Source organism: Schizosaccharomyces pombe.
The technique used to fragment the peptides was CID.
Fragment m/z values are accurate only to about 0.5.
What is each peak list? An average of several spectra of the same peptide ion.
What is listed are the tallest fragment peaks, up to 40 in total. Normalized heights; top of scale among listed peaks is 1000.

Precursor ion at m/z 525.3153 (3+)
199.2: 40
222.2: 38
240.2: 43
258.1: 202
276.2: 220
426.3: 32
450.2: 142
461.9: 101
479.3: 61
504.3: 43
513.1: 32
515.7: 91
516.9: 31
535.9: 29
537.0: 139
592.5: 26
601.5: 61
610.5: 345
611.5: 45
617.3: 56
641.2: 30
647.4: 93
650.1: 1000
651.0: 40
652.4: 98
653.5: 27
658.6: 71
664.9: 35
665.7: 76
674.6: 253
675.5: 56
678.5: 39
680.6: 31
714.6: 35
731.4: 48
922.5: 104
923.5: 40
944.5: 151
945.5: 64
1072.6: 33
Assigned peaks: 276.2: y2 | 504.3: y4 | 617.3: y5 | 922.5: y8 | 461.9: y8++ | 610.5: y11++ | 674.6: y12++ | 450.2: y12+++ | 652.4: b6 | 479.3: b9++ | 535.9: b10++ | 592.5: b11++ | 650.1: b12++ | 714.6: b13++ | 258.1: y2-H2O | 601.5: y11-H2O++ | 199.2: a2 | 653.5: b6 13C | 923.5: y8 13C
Potential peptides:
1) IIKPTVPAHLLDEK 0.99
Modified residues: none | Elemental formula: C73H124N18O20 | Bond coverage: 8 of 13 | Organism: Schizosaccharomyces pombe | Residues the ladder does not order: P4-V6, P7-H9